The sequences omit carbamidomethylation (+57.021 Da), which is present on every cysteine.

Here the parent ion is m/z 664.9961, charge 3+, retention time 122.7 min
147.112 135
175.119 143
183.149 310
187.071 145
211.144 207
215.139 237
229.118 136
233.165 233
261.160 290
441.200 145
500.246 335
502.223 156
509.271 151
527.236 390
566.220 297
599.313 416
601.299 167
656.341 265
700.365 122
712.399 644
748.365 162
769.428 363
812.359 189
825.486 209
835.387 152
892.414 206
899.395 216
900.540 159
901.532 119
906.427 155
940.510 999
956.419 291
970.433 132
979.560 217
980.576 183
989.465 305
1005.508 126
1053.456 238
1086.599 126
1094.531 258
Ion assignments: y1 +R 175.119; y4 +EM[+15.9949]D 566.220; y6 +FV 812.359; y7 +S 899.395; y8 +G 956.419; y9 +P 1053.456; y9^2+ 527.236; b4 500.246; b5 +V 599.313; b6 +L 712.399; b7 +L 825.486; b8 +D 940.510; y4-64 502.223; y6-64 748.365; y7-18^2+ 441.200; y8-64 892.414; y9-64 989.465; b12-17^2+ 656.341; internal LD 229.118
First choice: ERVDVLLDPGSFVEM[+15.9949]DR (99%)
Chemical formula: C85H137N23O30S
Precursor error: +2.1 ppm
Precursor neutral mass: 1991.966 Da
Order not shown by the fragments: E1-D4, F12-V13, E14-D16

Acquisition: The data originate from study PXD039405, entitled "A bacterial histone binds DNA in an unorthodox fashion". Experimental condition: organism: Bdellovibrio bacteriovorus; material: cells; extract: whole cell extract; method: Q Exactive, HCD, 120 min gradient. Proteolytic enzyme: trypsin. Fragmented by HCD.